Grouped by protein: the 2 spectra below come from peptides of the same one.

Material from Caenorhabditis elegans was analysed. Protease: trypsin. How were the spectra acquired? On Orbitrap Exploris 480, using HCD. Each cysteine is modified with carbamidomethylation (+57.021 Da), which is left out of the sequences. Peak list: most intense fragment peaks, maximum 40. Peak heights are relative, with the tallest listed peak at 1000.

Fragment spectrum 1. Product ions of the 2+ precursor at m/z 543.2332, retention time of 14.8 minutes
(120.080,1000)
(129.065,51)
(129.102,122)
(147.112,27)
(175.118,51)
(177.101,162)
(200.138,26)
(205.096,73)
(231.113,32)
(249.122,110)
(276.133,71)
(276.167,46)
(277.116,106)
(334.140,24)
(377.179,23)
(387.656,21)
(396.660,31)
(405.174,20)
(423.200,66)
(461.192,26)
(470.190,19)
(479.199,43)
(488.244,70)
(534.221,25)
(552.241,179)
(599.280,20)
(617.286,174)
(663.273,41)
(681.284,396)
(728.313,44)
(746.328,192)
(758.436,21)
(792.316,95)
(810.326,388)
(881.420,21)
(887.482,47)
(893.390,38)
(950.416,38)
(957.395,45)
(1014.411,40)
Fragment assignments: 120.080 = Imm-F | 129.065 = b2+ | 175.118 = y1+ | 177.101 = int(GF-CO) | 205.096 = int(GF) | 249.122 = int(FE-CO) | 276.133 = b3+ | 276.167 = y2+ | 277.116 = int(FE) | 334.140 = int(GFE) | 377.179 = a4+ | 396.660 = y6-H2O++ | 405.174 = b4+ | 423.200 = y3+ | 470.190 = y7-H2O++ | 479.199 = y7++ | 488.244 = y4-CH4SO+ | 534.221 = b5+ | 552.241 = y4+ | 617.286 = y5-CH4SO+ | 681.284 = y5+ | 746.328 = y6-CH4SO+ | 792.316 = y6-H2O+ | 810.326 = y6+ | 893.390 = y7-CH4SO+ | 950.416 = y8-CH4SO+ | 957.395 = y7+ | 1014.411 = y8+
Top hit: AGFEEEM(ox)TR, probability 0.99

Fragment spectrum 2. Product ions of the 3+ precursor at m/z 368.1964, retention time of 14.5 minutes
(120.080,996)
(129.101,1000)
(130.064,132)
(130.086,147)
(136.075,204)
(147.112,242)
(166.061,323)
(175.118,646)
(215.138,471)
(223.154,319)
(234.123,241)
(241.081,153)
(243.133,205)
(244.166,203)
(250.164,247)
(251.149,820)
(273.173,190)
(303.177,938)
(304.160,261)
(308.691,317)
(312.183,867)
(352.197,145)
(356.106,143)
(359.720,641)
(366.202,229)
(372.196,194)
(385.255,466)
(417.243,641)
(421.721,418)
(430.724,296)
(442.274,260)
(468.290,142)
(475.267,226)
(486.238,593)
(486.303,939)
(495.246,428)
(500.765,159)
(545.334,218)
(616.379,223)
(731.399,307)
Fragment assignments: 175.118 = y1+ | 215.138 = a2+ | 243.133 = b2+ | 273.173 = y4++ | 304.160 = y2+ | 308.691 = y5++ | 366.202 = y6++ | 417.243 = y3+ | 421.721 = y7-H2O++ | 430.724 = y7++ | 486.238 = y8-H2O++ | 495.246 = y8++ | 545.334 = y4+ | 616.379 = y5+ | 731.399 = y6+
Top hit: LEEDAKLER, probability 0.99

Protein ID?
Ubiquitin carboxyl-terminal hydrolase 14 (usp-14, Q17361).

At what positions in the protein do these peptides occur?
AGFEEEMTR (262-270), LEEDAKLER (346-354).

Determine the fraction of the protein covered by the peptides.
Covered: 18 of 489 residues = 4%.